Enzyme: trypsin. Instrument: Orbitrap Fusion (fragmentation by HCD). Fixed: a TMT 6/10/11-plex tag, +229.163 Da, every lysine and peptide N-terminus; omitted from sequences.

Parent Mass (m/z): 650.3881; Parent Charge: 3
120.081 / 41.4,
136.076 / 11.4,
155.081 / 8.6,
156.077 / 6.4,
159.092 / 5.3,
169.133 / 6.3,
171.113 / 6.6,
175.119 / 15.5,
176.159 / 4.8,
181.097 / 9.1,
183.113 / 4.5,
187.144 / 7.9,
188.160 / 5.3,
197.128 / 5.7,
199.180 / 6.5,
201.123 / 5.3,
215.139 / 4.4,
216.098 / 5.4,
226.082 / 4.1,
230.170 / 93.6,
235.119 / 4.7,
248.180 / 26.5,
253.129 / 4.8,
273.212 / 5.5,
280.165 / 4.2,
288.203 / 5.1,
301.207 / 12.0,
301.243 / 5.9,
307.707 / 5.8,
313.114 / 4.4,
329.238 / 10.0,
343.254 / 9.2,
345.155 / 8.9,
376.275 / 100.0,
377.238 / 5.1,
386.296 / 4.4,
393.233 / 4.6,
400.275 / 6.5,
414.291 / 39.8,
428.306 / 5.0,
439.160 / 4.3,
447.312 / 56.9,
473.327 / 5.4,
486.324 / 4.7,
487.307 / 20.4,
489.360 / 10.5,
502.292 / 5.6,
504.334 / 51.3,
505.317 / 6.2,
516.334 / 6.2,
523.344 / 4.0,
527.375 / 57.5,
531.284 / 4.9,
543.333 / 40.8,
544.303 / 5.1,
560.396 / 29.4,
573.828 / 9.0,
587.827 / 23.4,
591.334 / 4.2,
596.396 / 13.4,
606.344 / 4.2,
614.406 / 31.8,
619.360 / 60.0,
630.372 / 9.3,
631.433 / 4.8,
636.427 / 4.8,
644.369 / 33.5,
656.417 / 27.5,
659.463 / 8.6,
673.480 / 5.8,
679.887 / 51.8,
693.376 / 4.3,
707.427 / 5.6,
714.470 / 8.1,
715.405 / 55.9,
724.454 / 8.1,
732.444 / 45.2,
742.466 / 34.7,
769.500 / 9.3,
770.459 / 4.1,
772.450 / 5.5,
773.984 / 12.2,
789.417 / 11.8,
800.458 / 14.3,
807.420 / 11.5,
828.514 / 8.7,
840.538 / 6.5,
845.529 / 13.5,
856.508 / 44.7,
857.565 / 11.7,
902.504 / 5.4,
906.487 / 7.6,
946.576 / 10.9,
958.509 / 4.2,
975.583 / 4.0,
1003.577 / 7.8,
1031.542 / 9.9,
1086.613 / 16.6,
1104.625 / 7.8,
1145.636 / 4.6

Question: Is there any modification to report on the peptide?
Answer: Modifications to report: none.

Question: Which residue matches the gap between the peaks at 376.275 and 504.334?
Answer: With a residue mass of 128.059, glutamine (Q) matches the gap of 128.059.

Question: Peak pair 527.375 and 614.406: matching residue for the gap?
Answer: The step is 87.031; serine (S) has residue mass 87.032 and matches it.

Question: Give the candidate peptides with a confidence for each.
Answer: {"ALISQNFTILDQK": "99%"}

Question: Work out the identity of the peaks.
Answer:
376.275: y1
230.170: cleaved tag
619.360: y3
527.375: b3
504.334: y2
732.444: y4
856.508: b6
120.081: Imm-F
414.291: b2
742.466: b5
614.406: b4
487.307: y2-17
1086.613: b8-18
845.529: y5
596.396: b4-18
301.207: b1
946.576: y6
828.514: a6
724.454: b5-18
714.470: a5
187.144: int TI-28
1003.577: b7
1104.625: b8
197.128: int TI-18
273.212: a1
216.098: int SQ
201.123: int IS
486.324: y2-18
183.113: int IS-18
386.296: a2
215.139: int TI
975.583: a7

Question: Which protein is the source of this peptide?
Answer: Nucleoside diphosphate kinase (Q29QG0), residues 26 to 38; the same sequence is also encoded elsewhere (other genes: 1).

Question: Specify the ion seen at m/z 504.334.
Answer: You are looking at y2 at m/z 504.334, which corresponds to the last 2 residues (QK), charge 1+.